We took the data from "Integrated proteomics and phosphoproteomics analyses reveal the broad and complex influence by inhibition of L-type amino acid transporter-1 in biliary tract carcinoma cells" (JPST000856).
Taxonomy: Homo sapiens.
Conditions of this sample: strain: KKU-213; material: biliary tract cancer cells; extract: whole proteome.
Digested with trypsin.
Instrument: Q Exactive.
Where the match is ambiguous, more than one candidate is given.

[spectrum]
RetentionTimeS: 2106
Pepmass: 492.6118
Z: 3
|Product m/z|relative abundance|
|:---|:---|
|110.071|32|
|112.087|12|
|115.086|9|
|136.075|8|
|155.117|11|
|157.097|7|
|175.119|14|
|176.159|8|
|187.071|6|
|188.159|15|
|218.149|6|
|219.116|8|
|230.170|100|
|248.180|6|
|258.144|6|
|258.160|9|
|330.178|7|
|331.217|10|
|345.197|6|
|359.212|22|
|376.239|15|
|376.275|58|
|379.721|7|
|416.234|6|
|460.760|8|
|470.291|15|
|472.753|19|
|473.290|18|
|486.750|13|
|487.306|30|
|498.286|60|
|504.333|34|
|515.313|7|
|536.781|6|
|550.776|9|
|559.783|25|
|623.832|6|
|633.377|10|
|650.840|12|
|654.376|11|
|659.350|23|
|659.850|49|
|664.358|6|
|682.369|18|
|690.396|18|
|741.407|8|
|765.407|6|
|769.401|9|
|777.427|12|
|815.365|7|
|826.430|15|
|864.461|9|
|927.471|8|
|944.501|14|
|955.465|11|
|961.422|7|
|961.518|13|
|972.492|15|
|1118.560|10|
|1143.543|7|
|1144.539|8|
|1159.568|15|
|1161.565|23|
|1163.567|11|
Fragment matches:
376.275  y1 +K(tmt)
504.333  y2 +Q
633.377  y3 +E
690.396  y4 +G
777.427  y5 +S
864.461  y6 +S
961.518  y7 +P
359.212  b1 +(tmt)-E
515.313  b2 +R
258.160  b2²⁺
972.492  b7
486.750  b7²⁺
550.776  b8²⁺ +Q
487.306  y2-NH3
498.286  b2-NH3
682.369  b4-NH3
769.401  b5-NH3
826.430  b6-NH3
955.465  b7-NH3
331.217  a1
944.501  a7
187.071  int. GE
112.087  imm(R-NH3)
230.170  tag ion
Likeliest peptide: (tmt)-ERPSSGEQK(tmt) (very strong)
Calculated monoisotopic mass: 1474.8146 Da
Intensity explained: 52%
Cleavages seen: 8 of 8
Taxon: Homo sapiens
Observed mass: 1474.814 Da
Stretches of unproven order: none